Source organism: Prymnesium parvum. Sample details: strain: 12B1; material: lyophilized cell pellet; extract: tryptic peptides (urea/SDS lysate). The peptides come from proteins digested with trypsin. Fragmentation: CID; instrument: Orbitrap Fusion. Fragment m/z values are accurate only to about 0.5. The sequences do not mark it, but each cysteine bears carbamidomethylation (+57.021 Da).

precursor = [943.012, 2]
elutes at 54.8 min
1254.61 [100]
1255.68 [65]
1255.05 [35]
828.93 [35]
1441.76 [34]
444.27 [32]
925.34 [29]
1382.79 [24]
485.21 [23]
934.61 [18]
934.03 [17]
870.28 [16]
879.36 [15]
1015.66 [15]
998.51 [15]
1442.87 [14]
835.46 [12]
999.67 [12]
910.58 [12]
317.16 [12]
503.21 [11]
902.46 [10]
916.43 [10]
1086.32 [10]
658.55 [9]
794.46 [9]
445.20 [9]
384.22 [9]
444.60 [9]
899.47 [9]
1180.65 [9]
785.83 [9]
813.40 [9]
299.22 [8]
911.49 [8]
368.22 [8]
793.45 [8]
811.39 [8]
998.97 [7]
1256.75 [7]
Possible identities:
1. NTVSTKPAAIETVEPISK	high
Formula: C82H141N21O29
Monoisotopic mass: 1884.0204 Da
Share of listed intensity explained: 46%
Cleavages seen: 7 of 17
Protein match: Uncharacterized protein (AB1Y20_012737, A0AB34ILH2)
Position in protein: 1148-1165
Order taken from the database: N1-T2, S4-T5, P7-A9, E11-E14, P15-K18
Fragment matches: 444.27 y_4, 902.46 y_8, 1015.66 y_9, 1254.61 y_12, 1382.79 y_13, 785.83 y_15(2+), 835.46 y_16(2+), 503.21 b_5, 1441.76 b_14, 998.51 y_9-NH3, 384.22 b_4-H2O, 485.21 b_5-H2O, 934.03 precursor-H2O(2+), 1442.87 b_14 iso1